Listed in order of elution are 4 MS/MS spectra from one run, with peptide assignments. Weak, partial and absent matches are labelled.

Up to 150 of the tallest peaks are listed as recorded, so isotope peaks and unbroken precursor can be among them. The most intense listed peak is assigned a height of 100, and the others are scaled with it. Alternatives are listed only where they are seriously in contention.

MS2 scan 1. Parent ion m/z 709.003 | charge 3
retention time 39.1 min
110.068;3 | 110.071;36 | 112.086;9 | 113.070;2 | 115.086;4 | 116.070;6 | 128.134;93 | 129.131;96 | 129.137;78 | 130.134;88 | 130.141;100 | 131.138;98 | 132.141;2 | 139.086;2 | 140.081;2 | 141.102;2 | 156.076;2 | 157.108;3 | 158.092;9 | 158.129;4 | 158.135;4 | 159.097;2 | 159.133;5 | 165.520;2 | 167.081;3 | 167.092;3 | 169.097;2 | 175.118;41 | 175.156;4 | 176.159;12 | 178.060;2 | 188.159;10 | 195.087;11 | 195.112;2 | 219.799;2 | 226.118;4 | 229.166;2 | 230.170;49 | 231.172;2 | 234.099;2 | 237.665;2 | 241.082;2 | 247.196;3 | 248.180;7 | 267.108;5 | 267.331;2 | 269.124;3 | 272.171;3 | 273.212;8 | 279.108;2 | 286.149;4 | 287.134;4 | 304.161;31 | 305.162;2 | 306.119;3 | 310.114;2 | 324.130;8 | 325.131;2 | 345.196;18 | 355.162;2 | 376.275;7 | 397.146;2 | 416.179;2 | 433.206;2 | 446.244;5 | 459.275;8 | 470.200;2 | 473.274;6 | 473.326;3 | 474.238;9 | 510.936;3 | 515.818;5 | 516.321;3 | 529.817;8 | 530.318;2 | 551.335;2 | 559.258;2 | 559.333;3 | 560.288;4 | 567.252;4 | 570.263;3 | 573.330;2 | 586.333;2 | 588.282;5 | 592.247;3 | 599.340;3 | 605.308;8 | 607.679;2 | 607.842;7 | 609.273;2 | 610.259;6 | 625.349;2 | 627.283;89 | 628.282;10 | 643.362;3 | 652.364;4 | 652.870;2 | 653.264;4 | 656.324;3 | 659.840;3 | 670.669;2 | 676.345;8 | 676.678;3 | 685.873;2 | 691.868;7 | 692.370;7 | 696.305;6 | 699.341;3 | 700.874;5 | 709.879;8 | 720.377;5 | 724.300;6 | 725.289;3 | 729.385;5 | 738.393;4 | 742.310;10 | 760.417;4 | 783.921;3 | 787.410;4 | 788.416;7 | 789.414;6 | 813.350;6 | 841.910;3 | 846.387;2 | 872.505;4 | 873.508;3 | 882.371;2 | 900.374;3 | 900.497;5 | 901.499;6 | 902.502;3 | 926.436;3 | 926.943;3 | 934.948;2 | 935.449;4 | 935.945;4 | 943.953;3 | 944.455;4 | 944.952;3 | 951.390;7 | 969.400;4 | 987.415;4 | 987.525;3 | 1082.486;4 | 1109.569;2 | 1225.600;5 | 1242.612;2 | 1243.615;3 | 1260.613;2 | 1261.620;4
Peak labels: 175.118 -> y1, 304.161 -> y2, 433.206 -> y3, 570.263 -> y4, 627.283 -> y5, 742.310 -> y6, 813.350 -> y7, 900.374 -> y8, 345.196 -> b1, 474.238 -> b2, 588.282 -> b3, 473.274 -> b4++, 529.817 -> b5++, 157.108 -> y1-H2O, 158.092 -> y1-NH3, 286.149 -> y2-H2O, 287.134 -> y2-NH3, 416.179 -> y3-NH3, 609.273 -> y5-H2O, 610.259 -> y5-NH3, 724.300 -> y6-H2O, 725.289 -> y6-NH3, 882.371 -> y8-H2O, 969.400 -> y9-H3PO4, 1082.486 -> y10-H3PO4, 720.377 -> y11-H3PO4++, 841.910 -> y13-H3PO4++, 607.842 -> b7-H3PO4++, 643.362 -> b8-H3PO4++, 700.874 -> b9-H3PO4++, 729.385 -> b10-H3PO4++, 446.244 -> a2, 560.288 -> a3, 676.345 -> parent-H3PO4+++, 167.092 -> GH-CO internal, 195.087 -> GH internal, 267.108 -> HE internal, 306.119 -> GHE-H2O internal, 310.114 -> N[+0.9840]GH internal, 324.130 -> GHE internal, 110.071 -> immonium H, 112.086 -> immonium R-NH3, 230.170 -> cleaved tag, 128.134 -> reporter ion, 129.131 -> reporter ion, 129.137 -> reporter ion, 130.134 -> reporter ion, 130.141 -> reporter ion, 131.138 -> reporter ion, 132.141 -> reporter ion isotope, 159.097 -> y1-NH3 isotope, 231.172 -> cleaved tag isotope, 305.162 -> y2 isotope, 325.131 -> GHE internal isotope, 530.318 -> b5++ isotope, 628.282 -> y5 isotope, 676.678 -> parent-H3PO4+++ isotope
Top hit: [+229.1629]-DENK[+229.1629]LS[+79.9663]SAN[+0.9840]GHEER
Confidence in the match: high, 90%

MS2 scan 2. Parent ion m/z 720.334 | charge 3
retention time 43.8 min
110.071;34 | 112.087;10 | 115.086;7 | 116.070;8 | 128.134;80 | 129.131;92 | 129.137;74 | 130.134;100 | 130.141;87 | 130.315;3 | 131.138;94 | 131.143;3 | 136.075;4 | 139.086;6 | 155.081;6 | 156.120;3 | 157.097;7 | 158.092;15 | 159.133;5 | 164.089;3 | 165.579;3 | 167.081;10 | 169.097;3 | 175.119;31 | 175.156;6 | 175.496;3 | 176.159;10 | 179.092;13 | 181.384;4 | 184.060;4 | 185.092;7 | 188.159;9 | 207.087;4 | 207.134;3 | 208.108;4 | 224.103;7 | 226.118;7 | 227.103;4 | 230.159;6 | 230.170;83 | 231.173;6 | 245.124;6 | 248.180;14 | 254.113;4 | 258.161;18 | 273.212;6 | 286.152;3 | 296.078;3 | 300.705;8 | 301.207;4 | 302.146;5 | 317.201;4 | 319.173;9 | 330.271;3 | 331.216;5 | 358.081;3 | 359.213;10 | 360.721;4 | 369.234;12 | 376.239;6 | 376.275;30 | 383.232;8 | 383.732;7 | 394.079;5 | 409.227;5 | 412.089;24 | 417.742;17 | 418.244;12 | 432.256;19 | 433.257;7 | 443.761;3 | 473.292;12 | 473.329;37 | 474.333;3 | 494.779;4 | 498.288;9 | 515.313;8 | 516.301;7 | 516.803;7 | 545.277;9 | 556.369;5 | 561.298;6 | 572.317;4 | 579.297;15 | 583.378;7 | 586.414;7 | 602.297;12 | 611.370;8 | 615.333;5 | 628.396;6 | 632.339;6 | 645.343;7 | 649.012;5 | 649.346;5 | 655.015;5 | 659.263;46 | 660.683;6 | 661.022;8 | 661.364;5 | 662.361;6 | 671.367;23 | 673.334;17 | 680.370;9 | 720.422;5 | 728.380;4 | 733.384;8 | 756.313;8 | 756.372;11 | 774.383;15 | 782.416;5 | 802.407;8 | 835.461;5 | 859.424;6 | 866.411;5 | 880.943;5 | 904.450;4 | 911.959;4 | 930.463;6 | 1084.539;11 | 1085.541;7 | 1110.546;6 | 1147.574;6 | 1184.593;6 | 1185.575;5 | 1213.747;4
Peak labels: 175.119 -> y1, 319.173 -> y3, 432.256 -> y4, 561.298 -> y5, 632.339 -> y6, 733.384 -> y7, 359.213 -> b1, 515.313 -> b2, 258.161 -> b2++, 628.396 -> b3, 383.232 -> b4++, 158.092 -> y1-NH3, 245.124 -> y2-NH3, 302.146 -> y3-NH3, 802.407 -> y8-H3PO4, 498.288 -> b2-NH3, 611.370 -> b3-NH3, 417.742 -> b5-H3PO4++, 494.779 -> b7-H3PO4++, 331.216 -> a1, 226.118 -> PGA internal, 110.071 -> immonium H, 112.087 -> immonium R-NH3, 230.170 -> cleaved tag, 128.134 -> reporter ion, 129.131 -> reporter ion, 129.137 -> reporter ion, 130.134 -> reporter ion, 130.141 -> reporter ion, 131.138 -> reporter ion, 131.143 -> reporter ion, 231.173 -> cleaved tag isotope, 383.732 -> b4++ isotope, 418.244 -> b5-H3PO4++ isotope, 433.257 -> y4 isotope
Top hit: [+229.1629]-ERLHS[+79.9663]PGATS[+79.9663]TAELGSR selected as M+1
Confidence in the match: moderate, 80%
Alternative assignments: [+229.1629]-ERLHS[+79.9663]PGAT[+79.9663]STAELGSR selected as M+1 - very low, 10%; [+229.1629]-ERLHS[+79.9663]PGATST[+79.9663]AELGSR selected as M+1 - very low, 5%

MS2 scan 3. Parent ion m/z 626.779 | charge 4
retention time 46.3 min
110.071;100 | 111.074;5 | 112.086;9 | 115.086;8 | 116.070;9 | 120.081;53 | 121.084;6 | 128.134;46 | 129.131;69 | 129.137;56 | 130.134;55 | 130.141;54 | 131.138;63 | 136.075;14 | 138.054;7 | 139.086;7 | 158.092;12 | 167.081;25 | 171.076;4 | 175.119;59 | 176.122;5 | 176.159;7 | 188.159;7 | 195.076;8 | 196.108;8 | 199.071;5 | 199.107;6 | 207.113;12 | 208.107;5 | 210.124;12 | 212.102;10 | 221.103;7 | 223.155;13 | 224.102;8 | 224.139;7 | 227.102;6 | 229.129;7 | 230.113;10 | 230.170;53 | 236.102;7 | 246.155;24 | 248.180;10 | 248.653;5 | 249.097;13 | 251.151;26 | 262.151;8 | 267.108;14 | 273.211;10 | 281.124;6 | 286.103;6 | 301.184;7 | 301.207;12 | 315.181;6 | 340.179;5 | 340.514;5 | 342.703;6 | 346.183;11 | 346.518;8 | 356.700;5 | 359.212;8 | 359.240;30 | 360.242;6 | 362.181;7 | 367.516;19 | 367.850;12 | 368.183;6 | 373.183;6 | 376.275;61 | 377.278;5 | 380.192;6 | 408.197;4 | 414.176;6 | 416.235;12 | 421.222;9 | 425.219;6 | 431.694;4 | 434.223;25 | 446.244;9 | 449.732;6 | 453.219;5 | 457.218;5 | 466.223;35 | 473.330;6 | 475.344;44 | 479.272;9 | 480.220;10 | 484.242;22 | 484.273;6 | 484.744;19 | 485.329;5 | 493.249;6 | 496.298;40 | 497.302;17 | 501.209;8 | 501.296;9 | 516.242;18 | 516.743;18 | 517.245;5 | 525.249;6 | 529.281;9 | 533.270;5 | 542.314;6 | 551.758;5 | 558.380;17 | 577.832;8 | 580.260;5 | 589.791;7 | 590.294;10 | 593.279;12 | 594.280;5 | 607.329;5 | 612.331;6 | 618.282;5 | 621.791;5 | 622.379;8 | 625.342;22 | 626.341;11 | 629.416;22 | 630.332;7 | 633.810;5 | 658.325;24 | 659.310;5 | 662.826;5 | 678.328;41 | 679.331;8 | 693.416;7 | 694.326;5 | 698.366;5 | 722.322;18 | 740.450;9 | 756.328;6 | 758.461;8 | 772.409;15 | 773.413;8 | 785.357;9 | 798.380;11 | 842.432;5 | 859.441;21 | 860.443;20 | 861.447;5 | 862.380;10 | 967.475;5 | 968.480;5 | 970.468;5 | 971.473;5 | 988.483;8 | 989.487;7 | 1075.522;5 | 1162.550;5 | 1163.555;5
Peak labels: 175.119 -> y1, 246.155 -> y2, 359.240 -> y3, 496.298 -> y4, 248.653 -> y4++, 772.409 -> y6, 859.441 -> y7, 988.483 -> y8, 1075.522 -> y9, 1162.550 -> y10, 501.209 -> y17++++, 501.296 -> b2, 251.151 -> b2++, 315.181 -> b3++, 453.219 -> b5++, 158.092 -> y1-NH3, 229.129 -> y2-NH3, 479.272 -> y4-NH3, 607.329 -> y5-H2O, 421.222 -> y7-H2O++, 970.468 -> y8-H2O, 484.273 -> b2-NH3, 612.331 -> b3-NH3, 516.242 -> b7-H3PO4++, 621.791 -> b9-H3PO4++, 362.181 -> EHI-H2O internal, 380.192 -> EHI internal, 414.176 -> FEH internal, 110.071 -> immonium H, 112.086 -> immonium R-NH3, 120.081 -> immonium F, 230.170 -> cleaved tag, 128.134 -> reporter ion, 129.131 -> reporter ion, 129.137 -> reporter ion, 130.134 -> reporter ion, 130.141 -> reporter ion, 131.138 -> reporter ion, 111.074 -> immonium H isotope, 121.084 -> immonium F isotope, 176.122 -> y1 isotope, 360.242 -> y3 isotope, 497.302 -> y4 isotope, 516.743 -> b7-H3PO4++ isotope, 517.245 -> b7-H3PO4++ 2nd isotope, 773.413 -> y6 isotope, 860.443 -> y7 isotope, 861.447 -> y7 2nd isotope, 971.473 -> y8-H2O isotope, 989.487 -> y8 isotope, 1163.555 -> y10 isotope
Top hit: [+229.1629]-RDQM[+15.9949]EGS[+79.9663]PNSSESFEHIAR selected as M+2
Confidence in the match: moderate, 80%
Alternative assignments: [+229.1629]-RDQM[+15.9949]EGS[+79.9663]PN[+0.9840]SSESFEHIAR selected as M+1 - very low, 10%

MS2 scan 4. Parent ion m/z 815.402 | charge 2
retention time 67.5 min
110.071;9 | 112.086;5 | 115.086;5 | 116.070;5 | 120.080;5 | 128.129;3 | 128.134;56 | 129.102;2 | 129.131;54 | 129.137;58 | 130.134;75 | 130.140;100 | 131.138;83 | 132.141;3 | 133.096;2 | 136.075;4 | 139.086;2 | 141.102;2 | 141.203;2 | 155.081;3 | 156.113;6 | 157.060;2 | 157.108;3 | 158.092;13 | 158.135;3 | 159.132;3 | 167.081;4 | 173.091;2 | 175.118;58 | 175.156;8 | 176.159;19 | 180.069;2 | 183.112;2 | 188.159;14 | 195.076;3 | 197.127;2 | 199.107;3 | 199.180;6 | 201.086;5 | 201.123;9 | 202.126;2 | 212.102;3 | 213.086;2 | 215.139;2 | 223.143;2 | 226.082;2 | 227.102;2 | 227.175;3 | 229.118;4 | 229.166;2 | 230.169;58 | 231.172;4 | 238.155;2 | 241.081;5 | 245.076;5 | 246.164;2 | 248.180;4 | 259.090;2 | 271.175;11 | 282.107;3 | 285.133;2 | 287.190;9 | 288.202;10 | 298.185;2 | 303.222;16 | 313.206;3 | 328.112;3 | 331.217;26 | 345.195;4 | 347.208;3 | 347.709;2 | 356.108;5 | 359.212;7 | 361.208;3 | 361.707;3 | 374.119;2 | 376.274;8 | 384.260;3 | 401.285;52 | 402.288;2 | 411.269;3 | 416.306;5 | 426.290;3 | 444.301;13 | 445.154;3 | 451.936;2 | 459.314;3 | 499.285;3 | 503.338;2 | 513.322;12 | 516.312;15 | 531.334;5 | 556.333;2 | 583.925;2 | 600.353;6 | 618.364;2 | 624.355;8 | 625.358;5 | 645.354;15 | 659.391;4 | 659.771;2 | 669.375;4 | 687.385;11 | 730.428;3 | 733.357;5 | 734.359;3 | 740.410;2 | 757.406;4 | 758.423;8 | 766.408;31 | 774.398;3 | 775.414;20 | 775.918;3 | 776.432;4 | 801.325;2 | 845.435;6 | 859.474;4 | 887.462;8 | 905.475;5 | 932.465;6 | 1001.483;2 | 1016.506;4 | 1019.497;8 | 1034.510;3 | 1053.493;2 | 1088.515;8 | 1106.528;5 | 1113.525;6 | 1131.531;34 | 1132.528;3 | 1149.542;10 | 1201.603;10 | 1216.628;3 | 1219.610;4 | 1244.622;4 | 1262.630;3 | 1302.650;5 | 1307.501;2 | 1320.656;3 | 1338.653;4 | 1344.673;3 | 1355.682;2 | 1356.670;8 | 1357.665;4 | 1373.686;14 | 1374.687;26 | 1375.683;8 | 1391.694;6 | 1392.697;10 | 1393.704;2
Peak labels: 175.118 -> y1, 288.202 -> y2, 401.285 -> y3, 516.312 -> y4, 645.354 -> y5, 774.398 -> y6, 845.435 -> y7, 331.217 -> b1, 444.301 -> b2, 531.334 -> b3, 618.364 -> b4, 157.108 -> y1-H2O, 158.092 -> y1-NH3, 271.175 -> y2-NH3, 384.260 -> y3-NH3, 499.285 -> y4-NH3, 1001.483 -> y9-H3PO4, 1088.515 -> y10-H3PO4, 1201.603 -> y11-H3PO4, 426.290 -> b2-H2O, 513.322 -> b3-H2O, 600.353 -> b4-H2O, 687.385 -> b5-H3PO4, 758.423 -> b6-H3PO4, 887.462 -> b7-H3PO4, 1016.506 -> b8-H3PO4, 1131.531 -> b9-H3PO4, 1244.622 -> b10-H3PO4, 303.222 -> a1, 416.306 -> a2, 503.338 -> a3, 766.408 -> parent-H3PO4++, 173.091 -> AQ[+0.9840]-CO internal, 183.112 -> LS-H2O internal, 199.180 -> II-CO internal, 201.086 -> AQ[+0.9840] internal, 201.123 -> LS internal, 227.175 -> II internal, 229.118 -> DI internal, 241.081 -> Q[+0.9840]E-H2O internal, 245.076 -> ED internal, 259.090 -> Q[+0.9840]E internal, 356.108 -> Q[+0.9840]ED-H2O internal, 374.119 -> Q[+0.9840]ED internal, 445.154 -> AQ[+0.9840]ED internal, 112.086 -> immonium R-NH3, 230.169 -> cleaved tag, 128.129 -> reporter ion, 128.134 -> reporter ion, 129.131 -> reporter ion, 129.137 -> reporter ion, 130.134 -> reporter ion, 130.140 -> reporter ion, 131.138 -> reporter ion, 132.141 -> reporter ion isotope, 202.126 -> LS internal isotope, 231.172 -> cleaved tag isotope, 402.288 -> y3 isotope, 1132.528 -> b9-H3PO4 isotope
Top hit: [+229.1629]-TLSSS[+79.9663]AQ[+0.9840]EDIIR
Confidence in the match: high, 90%

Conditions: Sample organism: Homo sapiens. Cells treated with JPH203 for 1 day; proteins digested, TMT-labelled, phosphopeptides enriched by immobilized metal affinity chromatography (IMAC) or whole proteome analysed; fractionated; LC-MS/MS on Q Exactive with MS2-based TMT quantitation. Recorded for this sample: strain: KKU-100; material: biliary tract cancer cells; extract: IMAC phosphopeptide enrichment. Digestion: trypsin. Instrument | Q Exactive.